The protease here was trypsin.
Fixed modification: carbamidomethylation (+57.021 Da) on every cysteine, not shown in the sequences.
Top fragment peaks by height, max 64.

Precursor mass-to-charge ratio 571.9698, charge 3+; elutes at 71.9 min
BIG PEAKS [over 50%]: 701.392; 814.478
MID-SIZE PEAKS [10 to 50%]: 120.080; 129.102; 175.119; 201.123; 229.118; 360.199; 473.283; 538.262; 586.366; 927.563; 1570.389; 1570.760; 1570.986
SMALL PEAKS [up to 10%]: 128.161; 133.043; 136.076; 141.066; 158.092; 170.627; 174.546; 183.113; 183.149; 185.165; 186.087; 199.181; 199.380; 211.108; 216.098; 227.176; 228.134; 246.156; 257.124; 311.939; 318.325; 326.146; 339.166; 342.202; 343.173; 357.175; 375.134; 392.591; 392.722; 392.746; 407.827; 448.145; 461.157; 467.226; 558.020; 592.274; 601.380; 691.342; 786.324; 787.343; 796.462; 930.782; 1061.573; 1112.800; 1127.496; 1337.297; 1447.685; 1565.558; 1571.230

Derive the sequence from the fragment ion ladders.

The precursor sits at m/z 571.9698 with charge 3+, so the neutral mass is 1712.888 Da.

y series read C-terminus first; origin at water plus a proton (19.018):
y1 175.119: +156.101 = R
y2 246.156: +71.037 = A
y3 360.199: +114.043 = N
y4 473.283: +113.084 = L/I
y5 586.366: +113.083 = L/I
y6 701.392: +115.026 = D
y7 814.478: +113.086 = L/I
y8 927.563: +113.085 = L/I
From the final y ion to the whole peptide (MH+): 786.33 = an unread stretch

b series (read from the N-terminus; start 1.007, a proton):
b2 229.118: +228.111 = perhaps D + L/I, or E + V, or M + P (order unknown)
b3 357.175: +128.057 = Q
b 787.343: +430.168 = an unread stretch

The steps fix [228.111 Da]Q[430.168 Da]LLDLLNAR, where a mass stands for residues that they leave open. Read L as L or I.

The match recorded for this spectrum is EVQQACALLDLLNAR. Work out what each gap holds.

EV weighs 228.111, for the gap of 228.111.
QAC(+57.02)A weighs 430.163, for the gap of 430.168.
Its calculated mass is 1712.888 Da, and the precursor gives 1712.888.

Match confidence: firm
Annotated peaks: 175.119 = y1 | 246.156 = y2 | 360.199 = y3 | 473.283 = y4 | 586.366 = y5 | 701.392 = y6 | 814.478 = y7 | 927.563 = y8 | 229.118 = b2 | 357.175 = b3 | 787.343 = b7 | 158.092 = y1-NH3 | 343.173 = y3-NH3 | 796.462 = y7-H2O | 211.108 = b2-H2O | 339.166 = b3-H2O | 467.226 = b4-H2O | 538.262 = b5-H2O | 201.123 = a2 | 186.087 = internal-NA | 199.181 = internal-LL-CO | 227.176 = internal-LL | 228.134 = internal-VQ | 257.124 = internal-QQ | 342.202 = internal-LLD | 133.043 = immonium C(cam)